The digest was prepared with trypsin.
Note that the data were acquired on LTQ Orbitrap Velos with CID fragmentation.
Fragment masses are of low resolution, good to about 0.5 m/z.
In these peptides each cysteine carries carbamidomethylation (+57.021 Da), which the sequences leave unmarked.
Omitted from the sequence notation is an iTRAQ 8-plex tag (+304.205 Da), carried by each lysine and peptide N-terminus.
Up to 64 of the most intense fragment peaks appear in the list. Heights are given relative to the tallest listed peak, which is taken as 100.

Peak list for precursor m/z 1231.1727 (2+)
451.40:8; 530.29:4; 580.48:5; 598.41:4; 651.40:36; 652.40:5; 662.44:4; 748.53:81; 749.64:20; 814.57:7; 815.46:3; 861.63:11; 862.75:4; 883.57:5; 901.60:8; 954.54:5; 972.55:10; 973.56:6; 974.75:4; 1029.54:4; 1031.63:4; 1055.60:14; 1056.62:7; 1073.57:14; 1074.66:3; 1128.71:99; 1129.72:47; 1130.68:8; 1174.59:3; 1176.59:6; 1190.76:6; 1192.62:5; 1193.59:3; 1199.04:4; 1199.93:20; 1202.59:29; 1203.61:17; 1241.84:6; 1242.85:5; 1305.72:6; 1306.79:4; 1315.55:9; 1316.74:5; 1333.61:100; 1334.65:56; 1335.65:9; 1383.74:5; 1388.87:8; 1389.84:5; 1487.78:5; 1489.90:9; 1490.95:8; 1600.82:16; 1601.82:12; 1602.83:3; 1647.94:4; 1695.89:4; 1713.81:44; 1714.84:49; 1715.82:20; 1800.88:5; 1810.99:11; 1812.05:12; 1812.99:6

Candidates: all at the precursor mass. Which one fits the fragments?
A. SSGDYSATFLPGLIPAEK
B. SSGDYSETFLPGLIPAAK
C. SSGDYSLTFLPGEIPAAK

A
Matched b and y ions: 21 for A, 7 for B and 7 for C.

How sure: firm, 99%
Fragment ions: 1333.61 = b10 | 1128.71 = y8 | 748.53 = y4 | 1334.65 = b10 M+1 | 1714.84 = b14 M+1 | 1129.72 = y8 M+1 | 1713.81 = b14 | 651.40 = y3 | 1202.59 = b9-H2O | 749.64 = y4 M+1 | 1203.61 = b9-H2O M+1 | 1600.82 = b13 | 1073.57 = b8 | 1055.60 = b8-H2O | 1601.82 = b13 M+1 | 1810.99 = y14 or b15 | 861.63 = y5 | 972.55 = b7 | 1315.55 = b10-H2O | 1489.90 = y11 | 1388.87 = y10 | 451.40 = y1 | 901.60 = b6 | 1490.95 = y11 M+1 | 1056.62 = b8-H2O M+1 | 814.57 = b5 | 1305.72 = a10 | 973.56 = b7 M+1 | 1241.84 = y9 | 1316.74 = b10-H2O M+1 | 1389.84 = y10 M+1 | 1242.85 = y9 M+1 | 1487.78 = b12 | 652.40 = y3 M+1 | 580.48 = y2 | 1192.62 = a9 | 883.57 = b6-H2O | 1031.63 = y7 | 1647.94 = y13 | 862.75 = y5 M+1 | 1695.89 = b14-H2O | 1074.66 = b8 M+1 | 815.46 = b5 M+1